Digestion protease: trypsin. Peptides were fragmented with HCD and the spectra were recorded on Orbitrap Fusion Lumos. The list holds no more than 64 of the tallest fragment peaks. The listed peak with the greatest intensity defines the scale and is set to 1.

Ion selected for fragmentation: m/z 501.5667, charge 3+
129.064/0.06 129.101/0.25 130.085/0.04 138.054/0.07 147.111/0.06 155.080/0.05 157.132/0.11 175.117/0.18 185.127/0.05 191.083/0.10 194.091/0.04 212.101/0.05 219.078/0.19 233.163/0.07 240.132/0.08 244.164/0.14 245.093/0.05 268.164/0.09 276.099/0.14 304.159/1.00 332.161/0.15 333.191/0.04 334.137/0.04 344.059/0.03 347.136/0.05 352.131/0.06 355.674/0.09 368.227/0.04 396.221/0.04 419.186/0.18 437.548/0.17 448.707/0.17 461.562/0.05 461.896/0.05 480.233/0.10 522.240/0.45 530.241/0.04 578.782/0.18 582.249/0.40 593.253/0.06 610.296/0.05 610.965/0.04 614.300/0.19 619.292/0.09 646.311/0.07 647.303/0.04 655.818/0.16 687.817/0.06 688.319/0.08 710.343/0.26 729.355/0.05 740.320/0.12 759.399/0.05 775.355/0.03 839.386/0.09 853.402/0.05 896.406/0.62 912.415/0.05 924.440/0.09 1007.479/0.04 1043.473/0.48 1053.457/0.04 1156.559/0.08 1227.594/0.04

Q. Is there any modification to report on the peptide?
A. Yes. Mods: oxidation on M3.

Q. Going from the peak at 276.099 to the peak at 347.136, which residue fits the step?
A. A residue mass of 71.037, that of alanine (A), matches the observed gap of 71.037.

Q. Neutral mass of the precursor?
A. 1501.678 Da, which is the difference m/z − 1.00728 multiplied by 3.

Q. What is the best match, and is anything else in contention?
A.
#1 GAM[Oxidation]ALFGEKYDER, probability 0.99

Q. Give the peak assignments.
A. 304.16 (y2), 896.41 (y7), 1043.47 (y8), 522.24 (y8(2+)), 582.25 (y4), 710.34 (y5), 614.30 (y10(2+)), 219.08 (int(AM[Oxidation])), 419.19 (y3), 578.78 (y9(2+)), 175.12 (y1), 448.71 (y7(2+)), 655.82 (y11-CH4SO(2+)), 332.16 (int(M[Oxidation]AL)), 276.10 (b3), 157.13 (int(AL-CO)), 191.08 (int(AM[Oxidation]-CO)), 480.23 (parent-CH4SO(3+)), 839.39 (y6), 355.67 (y5(2+)), 688.32 (y11(2+) 13C), 1156.56 (y9), 687.82 (y11(2+)), 129.06 (b2), 347.14 (b4), 212.10 (b3-CH4SO), 185.13 (int(AL)), 729.36 (b8-CH4SO), 396.22 (b5-CH4SO), 334.14 (int(FGE)), 1227.59 (y10)

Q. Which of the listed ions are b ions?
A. b2, b3 and b4.

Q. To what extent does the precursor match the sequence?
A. m/z (calc) = 501.5697; error = -5.9 ppm.

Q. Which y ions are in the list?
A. y1, y2, y3, y4, y5, y6, y7, y8, y9, y10 and y11.